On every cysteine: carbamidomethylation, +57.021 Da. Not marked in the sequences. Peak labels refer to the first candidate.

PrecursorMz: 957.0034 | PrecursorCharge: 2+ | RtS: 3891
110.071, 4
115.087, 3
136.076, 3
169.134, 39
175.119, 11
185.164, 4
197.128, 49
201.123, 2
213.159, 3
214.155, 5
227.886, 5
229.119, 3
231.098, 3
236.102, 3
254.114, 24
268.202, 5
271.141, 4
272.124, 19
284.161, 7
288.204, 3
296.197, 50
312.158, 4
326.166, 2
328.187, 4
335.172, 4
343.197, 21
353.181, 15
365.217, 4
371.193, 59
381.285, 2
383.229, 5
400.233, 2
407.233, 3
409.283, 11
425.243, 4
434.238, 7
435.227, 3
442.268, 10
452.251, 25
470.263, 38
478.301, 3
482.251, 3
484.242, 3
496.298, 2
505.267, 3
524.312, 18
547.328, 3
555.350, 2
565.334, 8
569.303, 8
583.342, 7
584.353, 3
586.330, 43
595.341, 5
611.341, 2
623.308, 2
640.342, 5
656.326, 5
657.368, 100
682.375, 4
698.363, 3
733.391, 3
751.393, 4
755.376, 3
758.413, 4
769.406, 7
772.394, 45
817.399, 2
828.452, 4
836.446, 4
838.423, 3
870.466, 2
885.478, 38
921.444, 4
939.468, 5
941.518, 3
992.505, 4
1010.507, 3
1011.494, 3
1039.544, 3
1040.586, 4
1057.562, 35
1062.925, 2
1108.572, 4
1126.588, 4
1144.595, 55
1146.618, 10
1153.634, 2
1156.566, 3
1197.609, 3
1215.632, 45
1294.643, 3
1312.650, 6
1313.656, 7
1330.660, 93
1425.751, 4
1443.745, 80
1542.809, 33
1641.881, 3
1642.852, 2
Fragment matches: y1+ (175.12), y2+ (288.20), y5+ (586.33), y6+ (657.37), y7+ (772.39), y8+ (885.48), y10+ (1057.56), y11+ (1144.60), y12+ (1215.63), y13+ (1330.66), y14+ (1443.75), y15+ (1542.81), y16+ (1641.88), b3+ (272.12), b4+ (371.19), b5+ (470.26), b6+ (583.34), b8+ (769.41), y5-NH3+ (569.30), y6-NH3+ (640.34), y10-H2O+ (1039.54), y11-H2O+ (1126.59), y13-H2O+ (1312.65), b3-H2O+ (254.11), b4-H2O+ (353.18), b5-H2O+ (452.25), b6-H2O+ (565.33), b8-H2O+ (751.39), b9-H2O+ (838.42), b11-H2O+ (1010.51), a4+ (343.20), a5+ (442.27), a6+ (555.35), internal-PV-CO (169.13), internal-VI-CO (185.16), internal-PV (197.13), internal-ID-CO (201.12), internal-VI (213.16), internal-ID (229.12), internal-SPV (284.16), internal-PVV (296.20), internal-VID (328.19), internal-SPVV (383.23), internal-PVVI (409.28), internal-PVVID (524.31), internal-PVVIDA (595.34), y13-H2O+ iso1 (1313.66)
Candidate: SSPVVIDASTAIDAPSNLR
Est. probability: 0.99
Elemental formula: C81H137N23O30
Calculated monoisotopic mass: 1911.9902 Da
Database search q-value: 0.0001
Species: Homo sapiens
Order taken from the database: S1-P3, T10-A11, P15-N17

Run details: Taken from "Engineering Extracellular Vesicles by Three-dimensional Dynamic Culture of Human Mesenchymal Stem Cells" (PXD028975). Sample species: Homo sapiens. The sample: strain: primary bone marrow mesenchymal stem cells; material: extracellular vesicles from conditioned medium; treatment: 3D dynamic aggregate culture; medium: alpha-MEM with 10% EV-depleted fetal bovine serum; extract: PEG precipitation, S-trap digest, high pH reversed-phase fractionation. The protease used was trypsin. Spectra from Q Exactive HF.